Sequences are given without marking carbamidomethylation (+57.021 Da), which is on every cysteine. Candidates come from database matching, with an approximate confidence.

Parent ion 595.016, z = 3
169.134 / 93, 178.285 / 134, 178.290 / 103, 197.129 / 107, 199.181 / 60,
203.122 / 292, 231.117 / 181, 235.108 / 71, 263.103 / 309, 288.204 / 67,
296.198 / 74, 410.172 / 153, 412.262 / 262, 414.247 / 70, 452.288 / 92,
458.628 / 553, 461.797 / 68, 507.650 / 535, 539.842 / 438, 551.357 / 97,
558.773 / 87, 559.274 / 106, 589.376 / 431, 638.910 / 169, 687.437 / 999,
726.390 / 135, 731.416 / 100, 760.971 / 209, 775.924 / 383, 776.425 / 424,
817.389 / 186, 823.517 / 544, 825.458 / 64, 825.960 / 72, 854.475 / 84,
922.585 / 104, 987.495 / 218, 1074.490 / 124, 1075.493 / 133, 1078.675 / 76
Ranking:
#1 FDFPVVGVVPAIKPAAR (prob. 99%)
Mods: none; Formula: C86H135N21O20; Matched intensity: 65%; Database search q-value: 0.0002; Protein: Glutamate racemase (murI, P63633); Measured neutral mass: 1782.026 Da
Explained peaks:
| m/z | ion |
|---|---|
| 414.247 | y4 |
| 823.517 | y8 |
| 412.262 | y8++ |
| 922.585 | y9 |
| 461.797 | y9++ |
| 1078.675 | y11 |
| 539.842 | y11++ |
| 589.376 | y12++ |
| 638.910 | y13++ |
| 687.437 | y14++ |
| 458.628 | y14+++ |
| 760.971 | y15++ |
| 507.650 | y15+++ |
| 263.103 | b2 |
| 410.172 | b3 |
| 235.108 | a2 |
| 169.134 | PV-CO internal |
| 197.129 | PV internal |
| 296.198 | PVV internal |
| 452.288 | PVVGV internal |
| 551.357 | PVVGVV internal |

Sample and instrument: The sample originates from Escherichia coli. Sample details: fraction: peptide SEC fraction 9. The protease here was trypsin. Fragment spectra were generated by HCD and measured on Orbitrap Fusion Lumos.